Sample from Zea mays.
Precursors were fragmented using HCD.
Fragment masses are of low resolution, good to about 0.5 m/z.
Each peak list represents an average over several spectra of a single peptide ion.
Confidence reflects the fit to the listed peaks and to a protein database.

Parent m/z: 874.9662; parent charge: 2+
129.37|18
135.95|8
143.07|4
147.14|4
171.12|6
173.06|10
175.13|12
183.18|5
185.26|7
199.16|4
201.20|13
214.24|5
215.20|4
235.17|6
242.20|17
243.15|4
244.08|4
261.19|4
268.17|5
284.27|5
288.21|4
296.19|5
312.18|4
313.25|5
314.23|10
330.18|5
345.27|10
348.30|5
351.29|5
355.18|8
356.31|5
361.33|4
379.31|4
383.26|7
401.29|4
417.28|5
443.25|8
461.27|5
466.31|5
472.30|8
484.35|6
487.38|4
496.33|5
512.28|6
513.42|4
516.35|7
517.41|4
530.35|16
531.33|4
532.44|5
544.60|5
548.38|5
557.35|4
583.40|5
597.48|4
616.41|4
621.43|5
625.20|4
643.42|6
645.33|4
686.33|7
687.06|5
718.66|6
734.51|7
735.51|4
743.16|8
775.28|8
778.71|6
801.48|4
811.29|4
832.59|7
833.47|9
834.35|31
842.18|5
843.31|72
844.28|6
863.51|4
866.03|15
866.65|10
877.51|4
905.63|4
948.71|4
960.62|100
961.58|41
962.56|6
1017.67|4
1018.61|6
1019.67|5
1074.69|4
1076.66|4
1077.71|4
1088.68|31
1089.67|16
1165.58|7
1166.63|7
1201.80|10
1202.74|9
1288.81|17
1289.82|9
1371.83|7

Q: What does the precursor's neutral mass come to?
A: By the relation M = (m/z − 1.00728) × 2, M is 1747.918 Da.

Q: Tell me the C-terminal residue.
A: Residue: arginine (R).

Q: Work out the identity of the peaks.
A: 173.06 is a2+, 175.13 is y1+, 183.18 is b2-H2O+, 201.20 is b2+, 288.21 is y2+, 296.19 is b3-H2O+, 314.23 is b3+, 345.27 is y3+, 443.25 is b4-H2O+, 461.27 is b4+, 530.35 is b5-H2O+, 548.38 is b5+, 621.43 is y5+, 643.42 is b6-H2O+, 734.51 is y6+, 735.51 is y6+ 13C, 775.28 is y13++, 863.51 is y7+, 866.03 is parent-H2O++, 960.62 is y8+, 961.58 is y8+ 13C, 1088.68 is y9+, 1089.67 is y9+ 13C, 1201.80 is y10+, 1202.74 is y10+ 13C, 1288.81 is y11+, 1289.82 is y11+ 13C

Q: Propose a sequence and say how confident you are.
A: EALM(ox)SLKPELFEGLR (99%)

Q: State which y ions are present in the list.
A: y1, y2, y3, y5, y6, y7, y8, y9, y10, y11 and y13.

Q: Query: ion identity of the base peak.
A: The peak at m/z 960.62 is the ion y8+, which here means the last 8 residues (PELFEGLR), charge 1+.

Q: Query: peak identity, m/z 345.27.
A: At m/z 345.27: y3+, corresponding to the last 3 residues (GLR), charge 1+.